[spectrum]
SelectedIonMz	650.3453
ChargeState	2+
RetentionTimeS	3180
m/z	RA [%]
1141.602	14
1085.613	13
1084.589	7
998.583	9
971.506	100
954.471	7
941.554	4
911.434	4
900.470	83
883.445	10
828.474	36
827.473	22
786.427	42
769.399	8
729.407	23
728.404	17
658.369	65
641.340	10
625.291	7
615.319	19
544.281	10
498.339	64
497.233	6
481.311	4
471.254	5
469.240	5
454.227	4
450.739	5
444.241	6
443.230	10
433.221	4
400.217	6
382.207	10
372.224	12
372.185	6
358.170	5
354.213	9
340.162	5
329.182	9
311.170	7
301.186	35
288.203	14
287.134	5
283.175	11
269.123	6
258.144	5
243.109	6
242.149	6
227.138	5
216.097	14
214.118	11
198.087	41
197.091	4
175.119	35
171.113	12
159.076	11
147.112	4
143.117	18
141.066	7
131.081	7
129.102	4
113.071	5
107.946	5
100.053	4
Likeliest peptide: GTGLANQC[Carbamidomethyl]PIIR
Confidence: 0.99
Calculated monoisotopic mass: 1298.6765 Da
Mass error: -0.4 ppm
Protein match: 33 kDa subunit of oxygen evolving system of photosystem II (AXG93_4295s1910, A0A176WD99)
Species: Marchantia polymorpha
Order not shown by the fragments: G1-T2, P9-I10
Fragment assignments: a2 at 131.081 | b2-H2O at 141.066 | internal GL-CO at 143.117 | b2 at 159.076 | internal GL at 171.113 | y1 at 175.119 | b3-H2O at 198.087 | b3 at 216.097 | internal GLA at 242.149 | internal NQ at 243.109 | y2 at 288.203 | a4 at 301.186 | b4-H2O at 311.170 | b4 at 329.182 | a5 at 372.224 | b5-H2O at 382.207 | b5 at 400.217 | y7^2 at 450.739 | y4-NH3 at 481.311 | b6-NH3 at 497.233 | y4 at 498.339 | b7-NH3 at 625.291 | precursor-H2O^2 at 641.340 | y5 at 658.369 | y6-NH3 at 769.399 | y6 at 786.427 | y7-NH3 at 883.445 | y7 at 900.470 | y8-NH3 at 954.471 | y8 at 971.506 | y9 at 1084.589 | y10 at 1141.602
Probably co-isolated: VNSGIVIATGPGGR [z=2] - b2 at 214.118 | b4 at 358.170 | b5 at 471.254 | y6 at 544.281 | y7 at 615.319 | y8 at 728.404 | y9 at 827.473

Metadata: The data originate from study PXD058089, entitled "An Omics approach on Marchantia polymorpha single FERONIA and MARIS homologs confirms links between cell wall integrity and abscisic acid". Organism(s): Marchantia polymorpha. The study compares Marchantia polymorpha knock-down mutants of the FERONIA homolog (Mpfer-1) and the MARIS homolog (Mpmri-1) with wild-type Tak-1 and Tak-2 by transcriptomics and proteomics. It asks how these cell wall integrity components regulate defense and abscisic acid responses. Digestion enzyme: trypsin. These are HCD spectra acquired on Q Exactive Plus.